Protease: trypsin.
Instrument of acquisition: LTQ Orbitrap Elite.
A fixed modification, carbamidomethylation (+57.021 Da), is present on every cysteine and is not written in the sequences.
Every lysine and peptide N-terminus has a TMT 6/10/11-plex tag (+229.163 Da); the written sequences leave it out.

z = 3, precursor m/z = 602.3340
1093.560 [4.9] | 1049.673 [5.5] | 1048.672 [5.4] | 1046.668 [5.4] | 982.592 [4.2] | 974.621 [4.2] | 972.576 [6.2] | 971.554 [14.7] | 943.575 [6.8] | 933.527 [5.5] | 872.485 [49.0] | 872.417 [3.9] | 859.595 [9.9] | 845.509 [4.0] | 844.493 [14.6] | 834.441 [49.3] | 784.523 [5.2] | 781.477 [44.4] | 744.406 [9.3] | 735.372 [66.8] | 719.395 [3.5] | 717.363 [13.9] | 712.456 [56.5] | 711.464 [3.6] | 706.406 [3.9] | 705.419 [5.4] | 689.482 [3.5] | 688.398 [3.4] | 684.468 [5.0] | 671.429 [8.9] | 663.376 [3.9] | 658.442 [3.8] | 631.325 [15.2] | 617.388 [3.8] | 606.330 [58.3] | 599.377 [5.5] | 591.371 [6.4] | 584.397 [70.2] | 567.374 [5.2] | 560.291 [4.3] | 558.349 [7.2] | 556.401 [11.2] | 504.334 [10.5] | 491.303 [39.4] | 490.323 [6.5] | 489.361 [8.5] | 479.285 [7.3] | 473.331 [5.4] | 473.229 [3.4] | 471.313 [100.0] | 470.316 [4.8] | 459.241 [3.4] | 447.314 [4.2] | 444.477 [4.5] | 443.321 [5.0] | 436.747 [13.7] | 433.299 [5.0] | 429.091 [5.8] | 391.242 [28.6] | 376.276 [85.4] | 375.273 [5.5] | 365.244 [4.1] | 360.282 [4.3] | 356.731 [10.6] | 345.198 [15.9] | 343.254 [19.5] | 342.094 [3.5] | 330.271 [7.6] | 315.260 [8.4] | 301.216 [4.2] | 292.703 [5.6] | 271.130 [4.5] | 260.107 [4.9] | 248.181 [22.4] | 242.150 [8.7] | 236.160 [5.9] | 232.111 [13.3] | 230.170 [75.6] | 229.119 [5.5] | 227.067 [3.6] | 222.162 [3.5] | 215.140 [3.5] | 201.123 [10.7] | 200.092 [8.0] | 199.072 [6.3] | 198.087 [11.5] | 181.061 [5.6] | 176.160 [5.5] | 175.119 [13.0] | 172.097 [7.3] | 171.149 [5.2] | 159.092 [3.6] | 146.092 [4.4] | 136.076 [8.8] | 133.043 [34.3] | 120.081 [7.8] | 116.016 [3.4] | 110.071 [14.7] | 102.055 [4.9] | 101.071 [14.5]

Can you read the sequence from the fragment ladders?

The precursor's neutral mass is 1803.980 Da, given m/z 602.3340 and charge 3+.

Series: y; read from: C-terminus; start: water plus a proton (19.018):
y1 376.276: +357.258 = K(+229.16)
y2 491.303: +115.027 = D
y3 606.330: +115.027 = D
y4 735.372: +129.042 = E
y5 834.441: +99.069 = V
Delta (MH+ - last y): 970.55 = an unresolved gap

b ions read from the N-terminal end; the starting point is a proton (1.007):
b1 343.254: +342.247 = L/I with the terminal +229.16
b2 471.313: +128.059 = Q
b3 584.397: +113.084 = L/I
b4 712.456: +128.059 = Q
b5 872.485: +160.029 = C(+57.02)
b6 971.554: +99.069 = V

The peptide matched here is LQIQCVVEDDK; its mass is calculated as 1803.981 Da. Telling L from I takes more than these masses.

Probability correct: 0.99
Interpreted peaks: 101.071 = imm Q; 102.055 = imm E; 133.043 = imm C(cam); 201.123 = int(VE-CO); 229.119 = int(VE); 230.170 = cleaved tag; 232.111 = int(CV-CO); 242.150 = int(QI); 260.107 = int(CV); 315.260 = a1; 343.254 = b1; 376.276 = y1; 443.321 = a2; 471.313 = b2; 491.303 = y2; 556.401 = a3; 567.374 = b3-NH3; 584.397 = b3; 606.330 = y3; 712.456 = b4; 717.363 = y4-H2O; 735.372 = y4; 834.441 = y5; 844.493 = a5; 872.485 = b5; 971.554 = b6